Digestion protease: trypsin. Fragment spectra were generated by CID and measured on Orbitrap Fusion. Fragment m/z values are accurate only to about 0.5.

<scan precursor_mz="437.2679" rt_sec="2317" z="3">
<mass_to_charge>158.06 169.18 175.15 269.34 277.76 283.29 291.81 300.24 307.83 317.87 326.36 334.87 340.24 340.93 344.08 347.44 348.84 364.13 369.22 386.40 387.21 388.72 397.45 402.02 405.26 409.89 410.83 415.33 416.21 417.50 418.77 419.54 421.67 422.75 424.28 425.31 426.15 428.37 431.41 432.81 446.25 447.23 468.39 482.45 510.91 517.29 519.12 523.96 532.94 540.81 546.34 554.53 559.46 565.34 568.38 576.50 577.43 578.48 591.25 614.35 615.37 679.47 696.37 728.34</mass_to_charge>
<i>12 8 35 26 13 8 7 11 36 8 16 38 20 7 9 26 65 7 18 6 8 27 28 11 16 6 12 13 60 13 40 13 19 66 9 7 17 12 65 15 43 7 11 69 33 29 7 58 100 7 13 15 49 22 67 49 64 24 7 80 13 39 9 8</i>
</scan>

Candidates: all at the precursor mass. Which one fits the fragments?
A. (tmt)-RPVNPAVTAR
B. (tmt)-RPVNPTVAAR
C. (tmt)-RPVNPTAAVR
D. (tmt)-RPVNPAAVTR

It is A, (tmt)-RPVNPAVTAR. Matches (b and y ions) = 16 for A, 13 for B, 13 for C and 14 for D.

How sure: 99%
Ions assigned:
158.06: y1-NH3
175.15: y1
291.81: b3++
307.83: y6++
348.84: b4++
386.40: b1
397.45: b5++
431.41: precursor-H2O+++
432.81: b6++
446.25: y4
447.23: y4 13C
482.45: b7++
517.29: y5
532.94: b8++
565.34: b3-NH3
568.38: b9++
614.35: y6
615.37: y6 13C
696.37: b4
728.34: y7